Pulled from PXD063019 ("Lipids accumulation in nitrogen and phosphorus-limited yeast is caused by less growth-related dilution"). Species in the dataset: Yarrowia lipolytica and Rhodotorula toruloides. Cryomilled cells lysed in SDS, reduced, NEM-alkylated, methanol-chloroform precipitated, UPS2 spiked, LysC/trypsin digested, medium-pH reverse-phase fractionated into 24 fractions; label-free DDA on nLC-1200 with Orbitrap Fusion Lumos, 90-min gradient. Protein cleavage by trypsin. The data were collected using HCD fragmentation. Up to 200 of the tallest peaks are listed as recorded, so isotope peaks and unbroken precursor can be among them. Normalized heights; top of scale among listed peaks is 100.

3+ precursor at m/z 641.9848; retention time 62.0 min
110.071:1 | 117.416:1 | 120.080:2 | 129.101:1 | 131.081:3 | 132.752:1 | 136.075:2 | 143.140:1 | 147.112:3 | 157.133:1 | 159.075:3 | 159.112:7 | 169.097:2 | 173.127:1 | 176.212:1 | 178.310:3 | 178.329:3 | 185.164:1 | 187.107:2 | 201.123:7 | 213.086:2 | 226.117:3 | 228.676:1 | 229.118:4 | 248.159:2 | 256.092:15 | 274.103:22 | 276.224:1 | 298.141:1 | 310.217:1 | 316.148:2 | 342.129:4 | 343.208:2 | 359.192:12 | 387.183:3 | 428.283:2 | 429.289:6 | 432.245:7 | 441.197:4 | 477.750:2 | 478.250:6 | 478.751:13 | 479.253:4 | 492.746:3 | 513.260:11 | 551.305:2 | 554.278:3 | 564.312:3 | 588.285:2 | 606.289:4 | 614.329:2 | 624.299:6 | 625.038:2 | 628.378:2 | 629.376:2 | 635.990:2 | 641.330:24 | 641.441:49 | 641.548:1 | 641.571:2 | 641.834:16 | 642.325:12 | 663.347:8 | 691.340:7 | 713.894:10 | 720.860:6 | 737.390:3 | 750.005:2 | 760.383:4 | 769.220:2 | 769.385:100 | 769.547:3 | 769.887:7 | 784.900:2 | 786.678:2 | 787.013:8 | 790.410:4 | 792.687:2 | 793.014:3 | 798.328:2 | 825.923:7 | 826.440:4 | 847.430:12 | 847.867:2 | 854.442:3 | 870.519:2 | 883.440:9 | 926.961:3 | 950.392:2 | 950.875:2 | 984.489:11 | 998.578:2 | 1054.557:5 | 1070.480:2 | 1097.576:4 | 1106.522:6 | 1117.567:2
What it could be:
- ASDIPDEVLHGPGGFPSTK [near certain]
Precursor error: -2.5 ppm
Share of listed intensity explained: 51%
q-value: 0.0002
What each peak is: 769.385 y15²⁺ | 274.103 b3 | 256.092 b3-H2O | 359.192 a4 | 847.430 y9 | 984.489 y10 | 883.440 y17²⁺ | 663.347 y13²⁺ | 432.245 y4 | 691.340 internal PDEVLH | 201.123 internal DI-CO | 769.887 y15²⁺+i | 825.923 y16²⁺ | 720.860 y14²⁺ | 760.383 y15-H2O²⁺ | 1097.576 y11 | 441.197 internal DIPD | 342.129 internal PDE | 229.118 internal DI | 790.410 y8 | 554.278 internal PDEVL | 387.183 b4 | 159.075 b2 | 492.746 y10²⁺ | 926.961 y18²⁺ | 147.112 y1 | 131.081 a2 | 316.148 internal SDI | 120.080 Imm-F | 248.159 y2 | 635.990 p-H2O³⁺ | 213.086 internal PD | 129.101 y1-H2O | 298.141 internal SDI-H2O | 110.071 Imm-H